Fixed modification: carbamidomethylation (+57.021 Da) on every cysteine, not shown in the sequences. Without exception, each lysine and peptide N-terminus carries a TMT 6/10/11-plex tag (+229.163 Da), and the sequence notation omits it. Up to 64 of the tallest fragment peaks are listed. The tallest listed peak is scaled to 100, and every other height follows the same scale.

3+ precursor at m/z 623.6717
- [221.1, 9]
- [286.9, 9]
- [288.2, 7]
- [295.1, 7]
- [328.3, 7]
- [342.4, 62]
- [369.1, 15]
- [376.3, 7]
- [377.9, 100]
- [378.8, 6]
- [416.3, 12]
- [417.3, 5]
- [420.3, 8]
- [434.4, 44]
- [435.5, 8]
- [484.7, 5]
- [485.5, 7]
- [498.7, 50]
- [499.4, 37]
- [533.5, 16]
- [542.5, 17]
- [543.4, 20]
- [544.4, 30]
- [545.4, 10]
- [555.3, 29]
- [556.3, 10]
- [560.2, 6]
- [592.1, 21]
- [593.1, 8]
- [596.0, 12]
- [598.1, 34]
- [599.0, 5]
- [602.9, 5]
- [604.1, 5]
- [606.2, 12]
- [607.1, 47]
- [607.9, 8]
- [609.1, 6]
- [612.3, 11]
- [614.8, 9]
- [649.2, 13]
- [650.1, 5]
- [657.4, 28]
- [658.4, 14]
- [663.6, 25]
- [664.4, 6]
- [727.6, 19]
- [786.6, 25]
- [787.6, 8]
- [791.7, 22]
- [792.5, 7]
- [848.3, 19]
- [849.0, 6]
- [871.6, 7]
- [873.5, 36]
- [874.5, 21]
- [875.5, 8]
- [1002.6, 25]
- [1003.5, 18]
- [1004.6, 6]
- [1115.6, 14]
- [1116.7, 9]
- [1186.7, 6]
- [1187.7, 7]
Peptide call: TSHQALESELQQLR 99%
PTMs: only the fixed ones
Elemental formula: C76[13C]4H134N23[15N]O27
Mass error: -1.2 ppm
Intensity explained: 70%
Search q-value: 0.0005
Organism: Mus musculus
Measured neutral mass: 1867.993 Da
Marked peaks: y2 = 288.2, b4^2+ = 342.4, b5^2+ = 377.9, y3 = 416.3, b6^2+ = 434.4, y12^3+ = 484.7, b7^2+ = 498.7, b8-H2O^2+ = 533.5, b8^2+ = 542.5, y4 = 544.4, y4 isotope = 545.4, b3 = 555.3, b3 isotope = 556.3, b9-H2O^2+ = 598.1, b9^2+ = 607.1, y5 = 657.4, y5 isotope = 658.4, b10^2+ = 663.6, b11^2+ = 727.6, y6 = 786.6, y6 isotope = 787.6, b12^2+ = 791.7, b13^2+ = 848.3, y7 = 873.5, y7 isotope = 874.5, y8 = 1002.6, y8 isotope = 1003.5, y9 = 1115.6, y9 isotope = 1116.7, y10 = 1186.7

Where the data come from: The sample was prepared from Mus musculus. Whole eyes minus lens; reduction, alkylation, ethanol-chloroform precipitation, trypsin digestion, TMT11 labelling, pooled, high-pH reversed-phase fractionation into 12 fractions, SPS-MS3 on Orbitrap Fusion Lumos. The digesting enzyme was trypsin. Instrument = Orbitrap Fusion Lumos; fragmentation = CID. The fragment scans are low resolution (about ±0.5 m/z).